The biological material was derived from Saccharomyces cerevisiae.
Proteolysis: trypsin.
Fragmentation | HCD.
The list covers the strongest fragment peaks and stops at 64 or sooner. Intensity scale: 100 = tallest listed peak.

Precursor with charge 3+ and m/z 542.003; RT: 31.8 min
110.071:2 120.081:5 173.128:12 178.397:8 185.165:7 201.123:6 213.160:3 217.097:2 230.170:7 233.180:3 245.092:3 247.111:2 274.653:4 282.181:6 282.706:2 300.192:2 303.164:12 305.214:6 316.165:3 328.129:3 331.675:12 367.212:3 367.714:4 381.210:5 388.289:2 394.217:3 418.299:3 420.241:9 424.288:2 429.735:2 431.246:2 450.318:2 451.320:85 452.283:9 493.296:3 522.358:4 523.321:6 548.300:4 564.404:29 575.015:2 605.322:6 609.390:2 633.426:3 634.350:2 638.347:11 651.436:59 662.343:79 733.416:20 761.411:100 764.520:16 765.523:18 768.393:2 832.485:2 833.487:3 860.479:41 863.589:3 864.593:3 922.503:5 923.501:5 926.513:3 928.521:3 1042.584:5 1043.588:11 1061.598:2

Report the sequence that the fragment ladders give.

The 3+ precursor at m/z 542.003 corresponds to a neutral mass of 1622.987 Da.

y ions in order from the C-terminus, measured from water plus a proton (19.018):
y1 451.320: +432.302 = K(+304.21)
y2 564.404: +113.084 = L/I
y3 651.436: +87.032 = S
y4 764.520: +113.084 = L/I
y5 863.589: +99.069 = V
Delta mass, final y ion to intact peptide (MH+): 760.41 = a gap, left open

Take a proton (1.007) as the start and read the b series from the N-terminus:
b1 420.241: +419.234 = D with the terminal +304.21
b2 548.300: +128.059 = Q
b3 605.322: +57.022 = G
b4 662.343: +57.021 = G
b5 761.411: +99.068 = V
b6 860.479: +99.068 = V

So the match is (+304.21)-DQGGVVISIK(+304.21), and its mass works out to 1622.985 Da. Caveat: nothing in these steps tells L from I.

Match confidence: 0.99
Peaks accounted for:
451.320: y1
564.404: y2
282.706: y2^2+
651.436: y3
764.520: y4
863.589: y5
420.241: b1
548.300: b2
605.322: b3
662.343: b4
761.411: b5
860.479: b6
633.426: y3-H2O
1042.584: b8-H2O
634.350: a4
733.416: a5
832.485: a6
173.128: int IS-CO
185.165: int VI-CO
201.123: int IS
213.160: int VI
282.181: int VIS-H2O
300.192: int VIS
305.214: whole tag